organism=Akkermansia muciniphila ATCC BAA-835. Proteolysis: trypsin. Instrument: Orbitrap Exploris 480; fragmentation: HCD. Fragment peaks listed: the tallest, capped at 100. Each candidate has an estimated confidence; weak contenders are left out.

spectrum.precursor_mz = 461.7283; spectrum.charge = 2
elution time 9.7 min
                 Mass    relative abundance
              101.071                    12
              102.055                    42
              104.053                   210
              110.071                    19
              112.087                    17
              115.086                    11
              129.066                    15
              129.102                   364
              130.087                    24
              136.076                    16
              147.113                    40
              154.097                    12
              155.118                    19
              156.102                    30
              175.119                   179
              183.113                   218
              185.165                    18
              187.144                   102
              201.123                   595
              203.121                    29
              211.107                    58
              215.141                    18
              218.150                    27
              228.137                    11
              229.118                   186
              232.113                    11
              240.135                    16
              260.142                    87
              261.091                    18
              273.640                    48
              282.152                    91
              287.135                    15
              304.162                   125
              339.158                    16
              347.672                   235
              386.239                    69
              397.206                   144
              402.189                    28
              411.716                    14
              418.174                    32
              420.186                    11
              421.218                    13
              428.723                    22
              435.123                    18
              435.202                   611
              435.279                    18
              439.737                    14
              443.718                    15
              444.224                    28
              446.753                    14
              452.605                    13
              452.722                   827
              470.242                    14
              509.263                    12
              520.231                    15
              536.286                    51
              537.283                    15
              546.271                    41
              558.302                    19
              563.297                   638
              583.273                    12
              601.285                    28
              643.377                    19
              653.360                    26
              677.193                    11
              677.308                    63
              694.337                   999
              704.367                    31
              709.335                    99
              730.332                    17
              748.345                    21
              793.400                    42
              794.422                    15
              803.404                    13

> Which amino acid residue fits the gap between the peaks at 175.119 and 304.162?
The spacing of 129.043 matches glutamate (E), whose residue mass is 129.043.

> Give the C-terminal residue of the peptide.
Arginine, symbol R.

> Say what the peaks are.
102.055: a1
104.053: immonium M
112.087: immonium R-NH3
175.119: y1
201.123: a2
211.107: b2-H2O
229.118: b2
260.142: int(MK)
261.091: int(ME)
273.640: y4-NH3^2
282.152: y4^2
287.135: y2-NH3
304.162: y2
339.158: y5-NH3^2
347.672: y5^2
397.206: y6^2
418.174: y3-NH3
435.202: y3
452.722: parent-H2O^2
470.242: b4-H2O
546.271: y4-NH3
563.297: y4
601.285: b5-H2O
677.308: y5-NH3
694.337: y5
730.332: b6-H2O
793.400: y6

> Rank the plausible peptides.
EVMKMER (confident)

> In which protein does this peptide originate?
Redoxin domain protein (Amuc_2173, B2UPV2), residues 160 to 166.